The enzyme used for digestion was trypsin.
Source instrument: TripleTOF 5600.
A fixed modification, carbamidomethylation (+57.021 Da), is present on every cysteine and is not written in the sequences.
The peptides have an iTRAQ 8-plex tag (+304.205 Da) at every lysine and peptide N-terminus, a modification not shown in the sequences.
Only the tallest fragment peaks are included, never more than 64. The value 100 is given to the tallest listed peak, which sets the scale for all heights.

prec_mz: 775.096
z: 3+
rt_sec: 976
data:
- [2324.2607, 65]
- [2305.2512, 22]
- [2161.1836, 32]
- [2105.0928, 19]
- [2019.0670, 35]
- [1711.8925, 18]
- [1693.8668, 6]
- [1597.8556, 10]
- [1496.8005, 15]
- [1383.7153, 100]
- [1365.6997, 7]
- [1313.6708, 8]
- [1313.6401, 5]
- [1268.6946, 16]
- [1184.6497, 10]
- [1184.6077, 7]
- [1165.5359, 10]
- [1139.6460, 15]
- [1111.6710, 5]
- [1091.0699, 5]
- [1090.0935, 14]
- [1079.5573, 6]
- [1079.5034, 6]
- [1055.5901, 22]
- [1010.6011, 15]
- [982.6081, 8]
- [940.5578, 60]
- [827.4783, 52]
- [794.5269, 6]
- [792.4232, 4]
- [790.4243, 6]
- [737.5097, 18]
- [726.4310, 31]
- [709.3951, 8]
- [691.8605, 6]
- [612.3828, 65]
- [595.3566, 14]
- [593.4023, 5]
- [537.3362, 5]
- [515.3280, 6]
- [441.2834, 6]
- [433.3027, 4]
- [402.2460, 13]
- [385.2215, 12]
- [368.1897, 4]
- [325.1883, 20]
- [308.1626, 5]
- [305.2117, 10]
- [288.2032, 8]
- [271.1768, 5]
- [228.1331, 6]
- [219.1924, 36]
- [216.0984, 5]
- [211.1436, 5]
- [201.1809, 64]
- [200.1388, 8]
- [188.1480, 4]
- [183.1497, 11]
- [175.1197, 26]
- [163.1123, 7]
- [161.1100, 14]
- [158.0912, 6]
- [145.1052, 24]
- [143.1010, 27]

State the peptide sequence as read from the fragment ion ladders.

Precursor (3+) at m/z 775.096: neutral mass 2322.266 Da.

Stepping through the y ions from the C-terminus, beginning from water plus a proton (19.018):
y1 175.1197: +156.1019 = R
y2 288.2032: +113.0835 = L/I
y3 402.2460: +114.0428 = N
y4 515.3280: +113.0820 = L/I
y5 612.3828: +97.0548 = P
y6 726.4310: +114.0482 = N
y7 827.4783: +101.0473 = T
y8 940.5578: +113.0795 = L/I
y9 1055.5901: +115.0323 = D
y11 1313.6708: +258.0807 = a mass that would fit E + E
MH+ - last y ion: 1009.60 = a gap, left open

Start at 1.007 (a proton) and follow the b series from the N-terminus:
b1 737.5097: +736.5024 = K(+304.21) with the terminal +304.21
b2 794.5269: +57.0172 = G
b4 1010.6011: +216.0742 = a gap that fits D + T, or E + S (order open)
b5 1139.6460: +129.0449 = E
b6 1268.6946: +129.0486 = E
b7 1383.7153: +115.0207 = D
b8 1496.8005: +113.0852 = L/I
b9 1597.8556: +101.0551 = T
b10 1711.8925: +114.0369 = N

From these steps alone: KG[216.0742]EEDLTNPLNLR. L stands for leucine or isoleucine, which have the same mass.

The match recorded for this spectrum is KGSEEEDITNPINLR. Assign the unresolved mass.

The gap of 216.0742 is SE, calculated 216.075.
The peptide's calculated mass is 2322.264 Da.

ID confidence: 99%
Labelled peaks:
175.1197: y1
288.2032: y2
402.2460: y3
515.3280: y4
612.3828: y5
726.4310: y6
827.4783: y7
940.5578: y8
1055.5901: y9
1184.6077: y10
1313.6708: y11
737.5097: b1
794.5269: b2
441.2834: b3^2
1010.6011: b4
1139.6460: b5
1268.6946: b6
1383.7153: b7
1496.8005: b8
1597.8556: b9
1711.8925: b10
158.0912: y1-NH3
271.1768: y2-NH3
385.2215: y3-NH3
595.3566: y5-NH3
709.3951: y6-NH3
1365.6997: b7-H2O
790.4243: b9-H2O^2
1693.8668: b10-H2O
2019.0670: b13-NH3
982.6081: a4
183.1497: int PI-CO
200.1388: int IN-CO
211.1436: int PI
216.0984: int TN
228.1331: int IN
325.1883: int NPI
305.2117: intact tag